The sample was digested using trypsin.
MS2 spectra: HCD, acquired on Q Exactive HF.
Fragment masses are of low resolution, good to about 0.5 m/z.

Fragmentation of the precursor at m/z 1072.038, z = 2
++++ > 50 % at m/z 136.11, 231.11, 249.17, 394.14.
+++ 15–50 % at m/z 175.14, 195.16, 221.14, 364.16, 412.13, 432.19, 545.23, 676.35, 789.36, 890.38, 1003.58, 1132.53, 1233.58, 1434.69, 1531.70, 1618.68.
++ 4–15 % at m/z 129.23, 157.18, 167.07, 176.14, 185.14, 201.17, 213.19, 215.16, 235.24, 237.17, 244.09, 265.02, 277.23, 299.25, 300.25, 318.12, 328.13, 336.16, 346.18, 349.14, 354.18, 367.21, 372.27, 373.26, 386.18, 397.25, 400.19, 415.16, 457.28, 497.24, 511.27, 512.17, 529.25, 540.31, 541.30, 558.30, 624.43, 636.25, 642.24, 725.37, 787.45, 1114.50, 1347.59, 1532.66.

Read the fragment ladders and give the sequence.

The precursor appears at m/z 1072.038 with charge 2+; its neutral mass is 2142.061 Da.

y ions read from the C-terminal end; the starting point is water plus a proton (19.018):
y1 175.14: +156.12 = R
y3 432.19: +257.05 = possibly A + W, or C(+57.02) + P, or E + K/Q, or R + T
y4 545.23: +113.04 = L/I
y5 676.35: +131.12 = M
y6 789.36: +113.01 = L/I
y7 890.38: +101.02 = T
y8 1003.58: +113.20 = L/I
y9 1132.53: +128.95 = E
y10 1233.58: +101.05 = T
y11 1347.59: +114.01 = N
y12 1434.69: +87.10 = S
y13 1531.70: +97.01 = P
y14 1618.68: +86.98 = S
Remaining mass between the last y ion and MH+: 524.39 = a gap, left open

Starting from a proton (1.007), the b series reads from the N-terminus:
b2 249.17: +248.16 = possibly F + T, or M(+15.99) + T
b3 412.13: +162.96 = Y

The complement of y 1618.68 lies 113.27 from b 412.13: L/I

So far the sequence reads <gap 248.16>YLSPSNTELTLML<gap 257.05>R, with masses in place of the unread parts. L is written for L/I.

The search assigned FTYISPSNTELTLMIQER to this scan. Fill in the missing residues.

- FT: calculated 248.116, observed 248.16
- QE: calculated 257.101, observed 257.05
Its calculated mass is 2142.067 Da, and the precursor gives 2142.061.

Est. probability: 99%
Fragment assignments: 175.14 (y(1)), 432.19 (y(3)), 545.23 (y(4)), 676.35 (y(5)), 789.36 (y(6)), 890.38 (y(7)), 1003.58 (y(8)), 1132.53 (y(9)), 1233.58 (y(10)), 1347.59 (y(11)), 1434.69 (y(12)), 1531.70 (y(13)), 1618.68 (y(14)), 249.17 (b(2)), 412.13 (b(3)), 415.16 (y(3)-NH3), 1114.50 (y(9)-H2O), 231.11 (b(2)-H2O), 394.14 (b(3)-H2O), 221.14 (a(2)), 497.24 (a(4)), 136.11 (Imm-Y), 1532.66 (y(13) isotope)